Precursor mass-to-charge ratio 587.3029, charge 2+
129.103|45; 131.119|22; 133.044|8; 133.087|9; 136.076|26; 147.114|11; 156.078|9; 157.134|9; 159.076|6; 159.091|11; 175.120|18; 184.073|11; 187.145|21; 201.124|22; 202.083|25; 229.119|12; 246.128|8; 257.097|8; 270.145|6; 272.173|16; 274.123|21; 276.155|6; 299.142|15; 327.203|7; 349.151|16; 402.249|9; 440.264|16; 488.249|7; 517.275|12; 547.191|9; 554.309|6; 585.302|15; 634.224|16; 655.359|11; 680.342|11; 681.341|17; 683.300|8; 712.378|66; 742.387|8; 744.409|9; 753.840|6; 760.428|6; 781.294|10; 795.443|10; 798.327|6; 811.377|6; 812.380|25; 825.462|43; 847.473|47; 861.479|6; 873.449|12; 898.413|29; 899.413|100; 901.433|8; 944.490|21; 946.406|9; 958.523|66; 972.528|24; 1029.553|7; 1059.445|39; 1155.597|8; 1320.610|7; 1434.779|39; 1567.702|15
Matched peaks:
  175.120 y1 +R
  272.173 y2 +P
  440.264 y4 +PA
  554.309 y5 +N
  655.359 y6 +T
  712.378 y7 +G
  825.462 y8 +L
  972.528 y9 +F
  1029.553 y10 +G
  202.083 b2 +[+57.0215]-SG
  349.151 b3 +F
  184.073 b2-H2O
Best match: [+57.0215]-SGFLGTNPAPR (prob. 80%)

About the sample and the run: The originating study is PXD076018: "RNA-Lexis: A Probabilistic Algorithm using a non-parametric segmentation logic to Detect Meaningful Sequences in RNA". The analysed material came from Homo sapiens. Digest: trypsin. Mass spectrometer used: Orbitrap Exploris 480. Peaks come from MaxQuant's processed lists, in which most multiply charged fragments are given as 1+.